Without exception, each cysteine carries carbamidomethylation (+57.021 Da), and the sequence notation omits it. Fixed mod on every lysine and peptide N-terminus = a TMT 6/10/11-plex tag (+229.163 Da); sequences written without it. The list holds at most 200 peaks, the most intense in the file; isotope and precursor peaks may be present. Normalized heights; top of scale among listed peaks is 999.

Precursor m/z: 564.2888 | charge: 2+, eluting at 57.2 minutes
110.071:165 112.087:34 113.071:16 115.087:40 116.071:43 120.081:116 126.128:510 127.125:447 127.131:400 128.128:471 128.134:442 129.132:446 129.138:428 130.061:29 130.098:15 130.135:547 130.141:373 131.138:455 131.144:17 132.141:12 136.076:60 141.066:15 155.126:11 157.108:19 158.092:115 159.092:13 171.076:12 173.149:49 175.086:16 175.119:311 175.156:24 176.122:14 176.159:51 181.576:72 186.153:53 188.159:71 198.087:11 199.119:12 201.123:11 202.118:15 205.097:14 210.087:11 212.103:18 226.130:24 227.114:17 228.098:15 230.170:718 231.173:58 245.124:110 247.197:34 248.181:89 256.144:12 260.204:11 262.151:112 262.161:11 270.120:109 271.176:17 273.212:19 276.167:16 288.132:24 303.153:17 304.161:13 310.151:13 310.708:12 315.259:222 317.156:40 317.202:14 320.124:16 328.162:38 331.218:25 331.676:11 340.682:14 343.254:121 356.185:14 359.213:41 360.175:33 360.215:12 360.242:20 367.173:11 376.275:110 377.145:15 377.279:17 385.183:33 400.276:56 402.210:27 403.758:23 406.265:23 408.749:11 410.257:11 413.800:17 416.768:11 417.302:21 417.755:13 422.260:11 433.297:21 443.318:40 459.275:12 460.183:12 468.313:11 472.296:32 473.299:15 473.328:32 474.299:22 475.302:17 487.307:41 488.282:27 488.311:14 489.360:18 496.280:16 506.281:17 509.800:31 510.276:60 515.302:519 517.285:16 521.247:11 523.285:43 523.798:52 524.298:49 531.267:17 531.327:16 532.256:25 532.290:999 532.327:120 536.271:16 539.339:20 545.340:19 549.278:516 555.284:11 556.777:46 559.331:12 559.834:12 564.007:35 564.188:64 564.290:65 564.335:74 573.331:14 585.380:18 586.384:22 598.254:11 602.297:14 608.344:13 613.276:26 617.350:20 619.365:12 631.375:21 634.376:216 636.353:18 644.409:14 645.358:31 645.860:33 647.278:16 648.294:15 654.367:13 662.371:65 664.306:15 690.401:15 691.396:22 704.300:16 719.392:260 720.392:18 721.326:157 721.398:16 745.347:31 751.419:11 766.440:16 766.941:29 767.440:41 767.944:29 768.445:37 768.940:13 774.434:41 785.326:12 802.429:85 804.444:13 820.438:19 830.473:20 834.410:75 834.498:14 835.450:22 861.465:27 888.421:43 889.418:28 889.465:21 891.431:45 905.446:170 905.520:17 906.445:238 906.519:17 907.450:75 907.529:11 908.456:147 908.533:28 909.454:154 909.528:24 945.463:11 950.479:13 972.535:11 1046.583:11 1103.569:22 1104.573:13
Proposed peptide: IGDFGM(ox)SR [almost certain]
Chemical formula: C45[13C]4H79N12[15N]O15S
Calculated mass: 1126.5644 Da
Mass error: -1.2 ppm
Explained intensity: 67%
Bond coverage: 7 of 7
Measured neutral mass: 1126.563 Da
Order taken from the database: none
Fragment matches: R-NH3 immonium (112.087) | F immonium (120.081) | reporter ion (126.128) | reporter ion (127.125) | reporter ion (127.131) | reporter ion (128.128) | reporter ion (128.134) | reporter ion (129.132) | reporter ion (129.138) | reporter ion (130.135) | reporter ion (130.141) | reporter ion (131.138) | reporter ion (131.144) | reporter ion M+1 (132.141) | y1-H2O+ (157.108) | y1-NH3+ (158.092) | y1+ (175.119) | y1+ M+1 (176.122) | whole tag (230.170) | whole tag M+1 (231.173) | y2-NH3+ (245.124) | y2+ (262.151) | a1+ (315.259) | internal-GDF (320.124) | b1+ (343.254) | internal-GDFG (377.145) | b2+ (400.276) | y4-CH4SO+ (402.210) | a3+ (487.307) | a3+ M+1 (488.311) | b3+ (515.302) | parent-CH4SO++ (532.290) | y5-CH4SO+ (549.278) | parent-H2O++ (555.284) | parent++ (564.290) | y5+ (613.276) | a4+ (634.376) | b4+ (662.371) | y6-CH4SO+ (664.306) | a5+ (691.396) | b5+ (719.392) | b5+ M+1 (720.392) | y7-CH4SO+ (721.326) | b5+ M+2 (721.398) | y7+ (785.326) | b6-CH4SO+ (802.429) | b7-CH4SO+ (889.465)
Looks chimeric with: EFIANHPDYK (3+), giving y1+ (376.275) | b2+ (506.281) | y2+ (539.339) | b3+ (619.365) | y3+ (654.367) | b4+ (690.401) | y4+ (751.419) | b5+ (804.444)

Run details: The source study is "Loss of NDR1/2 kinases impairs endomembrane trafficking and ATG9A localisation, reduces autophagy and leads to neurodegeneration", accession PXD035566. Source species: Mus musculus. Peptides were generated by digestion with trypsin. MS2 spectra: HCD, acquired on Orbitrap Eclipse.